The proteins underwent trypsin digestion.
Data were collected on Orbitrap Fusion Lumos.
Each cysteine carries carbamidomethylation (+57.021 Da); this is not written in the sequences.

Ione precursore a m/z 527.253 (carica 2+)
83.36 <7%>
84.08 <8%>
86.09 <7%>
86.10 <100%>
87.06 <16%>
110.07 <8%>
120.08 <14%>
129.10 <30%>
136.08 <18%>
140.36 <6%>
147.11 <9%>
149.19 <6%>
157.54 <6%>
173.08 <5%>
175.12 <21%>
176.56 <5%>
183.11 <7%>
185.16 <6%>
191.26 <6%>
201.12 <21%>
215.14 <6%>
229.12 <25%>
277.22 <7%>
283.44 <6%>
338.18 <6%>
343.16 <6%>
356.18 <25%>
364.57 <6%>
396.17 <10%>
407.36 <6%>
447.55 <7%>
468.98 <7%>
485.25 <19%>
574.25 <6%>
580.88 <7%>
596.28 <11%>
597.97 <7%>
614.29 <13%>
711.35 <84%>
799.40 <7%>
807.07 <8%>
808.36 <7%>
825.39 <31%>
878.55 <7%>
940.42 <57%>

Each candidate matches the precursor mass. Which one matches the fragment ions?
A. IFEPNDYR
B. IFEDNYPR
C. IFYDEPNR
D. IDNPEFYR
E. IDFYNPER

D; IDNPEFYR.

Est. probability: 99%
Explained peaks:
L/I immonium 86.10
N immonium 87.06
F immonium 120.08
Y immonium 136.08
y1 175.12
a2 201.12
b2 229.12
y2 338.18
b3 343.16
y5^2 356.18
y3 485.25
y4-H2O 596.28
y4 614.29
y5 711.35
y6-NH3 808.36
y6 825.39
y7 940.42